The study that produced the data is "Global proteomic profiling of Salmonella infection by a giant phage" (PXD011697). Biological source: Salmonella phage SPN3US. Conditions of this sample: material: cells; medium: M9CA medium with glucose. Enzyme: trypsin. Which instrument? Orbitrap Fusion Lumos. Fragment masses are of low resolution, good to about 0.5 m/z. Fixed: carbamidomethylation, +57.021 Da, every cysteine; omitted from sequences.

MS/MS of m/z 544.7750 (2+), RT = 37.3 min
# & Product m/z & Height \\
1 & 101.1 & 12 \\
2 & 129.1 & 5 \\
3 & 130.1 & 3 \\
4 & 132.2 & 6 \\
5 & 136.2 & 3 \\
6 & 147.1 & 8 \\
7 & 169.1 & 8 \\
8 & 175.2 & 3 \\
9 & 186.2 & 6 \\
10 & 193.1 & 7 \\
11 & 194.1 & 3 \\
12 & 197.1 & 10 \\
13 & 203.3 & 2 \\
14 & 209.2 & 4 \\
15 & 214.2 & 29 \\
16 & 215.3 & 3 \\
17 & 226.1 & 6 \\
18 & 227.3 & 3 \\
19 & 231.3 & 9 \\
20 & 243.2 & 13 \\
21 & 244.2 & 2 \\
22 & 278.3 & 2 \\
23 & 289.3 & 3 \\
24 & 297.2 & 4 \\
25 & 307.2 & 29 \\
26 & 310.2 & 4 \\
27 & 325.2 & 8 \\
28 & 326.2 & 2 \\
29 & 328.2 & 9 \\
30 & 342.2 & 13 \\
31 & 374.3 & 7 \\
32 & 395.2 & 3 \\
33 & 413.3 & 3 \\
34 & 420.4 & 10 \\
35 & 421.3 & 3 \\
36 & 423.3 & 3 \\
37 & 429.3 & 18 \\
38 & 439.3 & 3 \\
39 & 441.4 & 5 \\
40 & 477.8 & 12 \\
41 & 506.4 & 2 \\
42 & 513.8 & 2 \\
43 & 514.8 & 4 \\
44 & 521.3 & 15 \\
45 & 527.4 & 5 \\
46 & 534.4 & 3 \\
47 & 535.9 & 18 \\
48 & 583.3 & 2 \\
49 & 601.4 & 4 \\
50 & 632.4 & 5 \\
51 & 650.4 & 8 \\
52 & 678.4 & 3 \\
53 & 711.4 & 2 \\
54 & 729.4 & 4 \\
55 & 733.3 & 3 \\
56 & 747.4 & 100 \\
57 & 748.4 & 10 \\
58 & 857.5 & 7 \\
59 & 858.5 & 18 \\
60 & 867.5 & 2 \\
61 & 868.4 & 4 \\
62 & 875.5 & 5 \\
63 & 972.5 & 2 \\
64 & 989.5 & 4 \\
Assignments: y1 147.1 | y2 307.2 | y3 420.4 | y4 521.3 | y5 650.4 | y6 747.4 | y6^2+ 374.3 | y7 875.5 | y8 989.5 | b2 214.2 | b3 342.2 | b4 439.3 | y1-H2O 129.1 | y2-H2O 289.3 | y5-H2O 632.4 | y6-H2O 729.4 | y7-H2O 857.5 | y7-NH3 858.5 | y7-H2O^2+ 429.3 | y8-NH3 972.5 | b2-NH3 197.1 | b3-NH3 325.2 | a2 186.2 | p-H2O^2+ 535.9 | y6 13C 748.4
Peptide candidates:
  VNQPETICK: 99%
Molecular formula: C45H77N13O16S; Monoisotopic mass: 1087.5332 Da; Intensity explained: 67%; Source protein: Putative virion structural protein 1 (SPN3US_0045, G5DED8); Residues: 222-230; Species: Salmonella phage; Precursor neutral mass: 1087.535 Da; Order taken from the database: none